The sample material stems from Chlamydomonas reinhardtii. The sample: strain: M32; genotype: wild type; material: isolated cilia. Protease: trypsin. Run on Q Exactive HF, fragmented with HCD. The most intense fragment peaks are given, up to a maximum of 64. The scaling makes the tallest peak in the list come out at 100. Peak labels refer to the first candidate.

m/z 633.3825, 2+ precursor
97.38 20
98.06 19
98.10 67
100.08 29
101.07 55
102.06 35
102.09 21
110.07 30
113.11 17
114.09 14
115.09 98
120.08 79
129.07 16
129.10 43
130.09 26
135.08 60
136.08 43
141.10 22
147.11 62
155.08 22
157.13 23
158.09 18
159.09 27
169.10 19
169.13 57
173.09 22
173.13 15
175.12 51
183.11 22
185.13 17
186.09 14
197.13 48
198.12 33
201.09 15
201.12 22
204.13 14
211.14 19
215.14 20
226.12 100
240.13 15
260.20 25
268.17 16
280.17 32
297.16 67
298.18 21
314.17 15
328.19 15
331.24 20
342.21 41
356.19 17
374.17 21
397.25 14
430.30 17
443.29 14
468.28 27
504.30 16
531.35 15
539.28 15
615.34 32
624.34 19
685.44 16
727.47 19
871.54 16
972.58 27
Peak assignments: [(147.11, "y1"), (260.20, "y2"), (331.24, "y3"), (430.30, "y4"), (531.35, "y5"), (727.47, "y7"), (226.12, "b2"), (297.16, "b3"), (539.28, "b5"), (129.10, "y1-H2O"), (130.09, "y1-NH3"), (198.12, "a2"), (280.17, "internal PVT-H2O"), (298.18, "internal PVT"), (468.28, "internal PVTVA"), (101.07, "immonium Q"), (102.06, "immonium E")]
Possible peptides: {"PQAIEPVTVAIK": "99%"}
Theoretical neutral mass: 1264.7391 Da; Precursor error: +9.0 ppm; Bonds covered: 8 of 11; Termini: one end was not made by the enzyme; Order not fixed by the main ion series: P1-Q2, I4-E5, P6-V7